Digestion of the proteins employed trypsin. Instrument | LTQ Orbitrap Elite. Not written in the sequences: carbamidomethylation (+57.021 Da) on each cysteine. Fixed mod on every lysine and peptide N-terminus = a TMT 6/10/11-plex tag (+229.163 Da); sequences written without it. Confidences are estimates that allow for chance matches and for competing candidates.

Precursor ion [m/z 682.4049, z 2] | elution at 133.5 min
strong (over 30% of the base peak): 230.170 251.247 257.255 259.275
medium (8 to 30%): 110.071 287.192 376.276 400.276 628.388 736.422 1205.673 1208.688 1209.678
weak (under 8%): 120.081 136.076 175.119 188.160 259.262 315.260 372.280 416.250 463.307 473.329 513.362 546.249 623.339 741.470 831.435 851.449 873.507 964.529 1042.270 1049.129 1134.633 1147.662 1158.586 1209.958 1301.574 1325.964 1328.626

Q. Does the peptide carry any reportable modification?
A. No modifications to list.

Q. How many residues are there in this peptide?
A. Its length is 8 residues.

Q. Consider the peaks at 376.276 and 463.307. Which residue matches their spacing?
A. The spacing of 87.031 matches serine (S), whose residue mass is 87.032.

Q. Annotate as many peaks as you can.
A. tag ion 230.170, b4 628.388, y4 736.422, y1 376.276, b2 400.276, b1 287.192, b5 741.470, y5 851.449, a2 372.280, b3 513.362, y3 623.339, y2 463.307, y6 964.529

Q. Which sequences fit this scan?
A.
  GLLDLCSK, very strong

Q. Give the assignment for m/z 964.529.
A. Ion: y6. m/z: 964.529. Corresponds to the last 6 residues (LDLCSK), charge 1+.